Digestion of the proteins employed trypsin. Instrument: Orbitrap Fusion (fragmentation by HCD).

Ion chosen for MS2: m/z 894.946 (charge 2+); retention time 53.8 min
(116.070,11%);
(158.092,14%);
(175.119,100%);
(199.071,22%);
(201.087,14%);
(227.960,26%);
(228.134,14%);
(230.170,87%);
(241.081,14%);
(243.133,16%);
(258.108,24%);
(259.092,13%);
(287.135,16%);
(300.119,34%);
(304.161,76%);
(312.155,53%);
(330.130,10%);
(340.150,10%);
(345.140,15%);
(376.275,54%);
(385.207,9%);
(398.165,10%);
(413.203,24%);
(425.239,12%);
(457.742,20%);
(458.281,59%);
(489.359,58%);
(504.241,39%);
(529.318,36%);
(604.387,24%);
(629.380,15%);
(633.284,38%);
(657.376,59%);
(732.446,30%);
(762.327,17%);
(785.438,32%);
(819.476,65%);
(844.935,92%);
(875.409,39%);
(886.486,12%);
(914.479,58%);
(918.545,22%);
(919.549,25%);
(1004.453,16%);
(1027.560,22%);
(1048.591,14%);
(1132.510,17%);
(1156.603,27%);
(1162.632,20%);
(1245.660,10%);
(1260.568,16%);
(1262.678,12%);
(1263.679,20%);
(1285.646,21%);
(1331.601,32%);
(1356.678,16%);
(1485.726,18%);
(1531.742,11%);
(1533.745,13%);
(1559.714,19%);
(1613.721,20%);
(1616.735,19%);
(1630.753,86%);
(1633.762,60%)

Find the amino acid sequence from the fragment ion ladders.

The precursor at m/z 894.946, charge 2+, has a neutral mass of 1787.877 Da.

Reading the y ions from the C-terminus, with water plus a proton (19.018) as the start:
y1 175.119: +156.101 = R
y2 304.161: +129.042 = E
y4 504.241: +200.080 = possibly A + E
y5 633.284: +129.043 = E
y6 762.327: +129.043 = E
y7 875.409: +113.082 = L/I
y8 1004.453: +129.044 = E
y9 1132.510: +128.057 = Q
y10 1260.568: +128.058 = Q
y11 1331.601: +71.033 = A
Last y ion to whole peptide (MH+): 457.28 = possibly D + L/I, or E + V, after taking off the terminal +229.16

b series, read from the N-terminus, starting from a proton (1.007):
b ion 458.281: +457.274 = possibly D + L/I, or E + V, or M + P, after taking off the terminal +229.16
b ion 529.318: +71.037 = A
b ion 657.376: +128.058 = Q
b ion 785.438: +128.062 = Q
b ion 914.479: +129.041 = E
b ion 1027.560: +113.081 = L/I
b ion 1156.603: +129.043 = E
b ion 1285.646: +129.043 = E
b ion 1356.678: +71.032 = A
b ion 1485.726: +129.048 = E
Gap between the last b ion and the whole peptide (MH+, less water): 285.15 = possibly E + R, or V + W

Result: (457.274 Da)AQQELEEAEER, incomplete where a mass is shown. Mass does not tell L from I, so L stands for either.

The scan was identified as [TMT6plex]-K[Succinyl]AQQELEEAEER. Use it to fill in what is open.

457.274 Da is [TMT6plex]-K[Succinyl], whose residues add up to 457.274.
Calculated mass 1787.874 Da; observed 1787.877 Da.

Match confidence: probable, 90%
Fragment assignments:
175.119,y1
230.170,cleaved tag
304.161,y2
657.376,b3
458.281,b1
914.479,b5
504.241,y4
875.409,y7
633.284,y5
529.318,b2
1331.601,y11
785.438,b4
1156.603,b7
258.108,int(QE)
1027.560,b6
1285.646,b8
1485.726,b10
1132.510,y9
762.327,y6
1260.568,y10
1356.678,b9
287.135,y2-NH3
1004.453,y8
243.133,int(EL)
629.380,a3
158.092,y1-NH3
241.081,int(EE-H2O)
201.087,int(EA)
259.092,int(EE)
886.486,a5
330.130,int(EEA)